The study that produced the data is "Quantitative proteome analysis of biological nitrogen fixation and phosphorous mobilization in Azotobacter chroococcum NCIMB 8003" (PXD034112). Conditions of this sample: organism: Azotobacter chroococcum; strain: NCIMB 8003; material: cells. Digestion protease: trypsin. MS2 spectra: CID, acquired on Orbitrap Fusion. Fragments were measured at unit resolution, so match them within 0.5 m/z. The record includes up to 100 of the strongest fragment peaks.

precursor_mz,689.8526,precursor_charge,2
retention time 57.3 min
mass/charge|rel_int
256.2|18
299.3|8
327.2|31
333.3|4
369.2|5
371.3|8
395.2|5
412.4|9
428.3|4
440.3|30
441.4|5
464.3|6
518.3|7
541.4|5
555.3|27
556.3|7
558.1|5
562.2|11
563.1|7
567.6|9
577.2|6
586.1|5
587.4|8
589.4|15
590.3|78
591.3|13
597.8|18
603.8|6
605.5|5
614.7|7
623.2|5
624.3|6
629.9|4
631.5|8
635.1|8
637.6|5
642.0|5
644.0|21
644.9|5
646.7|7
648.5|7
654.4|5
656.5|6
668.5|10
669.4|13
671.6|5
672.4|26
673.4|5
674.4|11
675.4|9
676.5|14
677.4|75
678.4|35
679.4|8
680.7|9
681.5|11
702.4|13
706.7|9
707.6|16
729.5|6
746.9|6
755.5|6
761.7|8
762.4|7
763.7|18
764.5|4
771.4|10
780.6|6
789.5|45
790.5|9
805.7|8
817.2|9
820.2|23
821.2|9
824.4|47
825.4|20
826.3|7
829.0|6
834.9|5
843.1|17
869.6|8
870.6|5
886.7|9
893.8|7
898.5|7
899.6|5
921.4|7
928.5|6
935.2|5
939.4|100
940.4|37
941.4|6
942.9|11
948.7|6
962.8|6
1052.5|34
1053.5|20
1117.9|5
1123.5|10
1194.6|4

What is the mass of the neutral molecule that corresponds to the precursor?
1377.691 Da, the result of (m/z minus 1.00728) times 2.

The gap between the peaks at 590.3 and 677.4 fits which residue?
Observed difference: 87.1. Matching residue: serine (S). Residue mass: 87.0.

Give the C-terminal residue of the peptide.
R (arginine).

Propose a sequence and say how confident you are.
ALAAIDFSPC[Carbamidomethyl]ASR
Estimated confidence: 99%

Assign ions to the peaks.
{"256.2": "b3", "299.3": "a4", "327.2": "b4", "333.3": "y3", "412.4": "a5", "440.3": "b5", "441.4": "b5 isotope", "555.3": "b6", "556.3": "b6 isotope", "562.2": "y10^2+", "590.3": "y5", "591.3": "y5 isotope", "597.8": "y11^2+", "674.4": "a7", "677.4": "y6", "678.4": "y6 isotope", "680.7": "precursor-18^2+", "702.4": "b7", "771.4": "b8-18", "789.5": "b8", "790.5": "b8 isotope", "824.4": "y7", "825.4": "y7 isotope", "921.4": "y8-18", "939.4": "y8", "940.4": "y8 isotope", "1052.5": "y9", "1053.5": "y9 isotope", "1123.5": "y10", "1194.6": "y11"}

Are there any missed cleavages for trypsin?
There are none.

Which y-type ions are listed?
y3, y5, y6, y7, y8, y9, y10 and y11.

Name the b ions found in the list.
b3, b4, b5, b6, b7 and b8.

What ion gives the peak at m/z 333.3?
The identity of the m/z 333.3 peak is y3: the last 3 residues (ASR), charge 1+.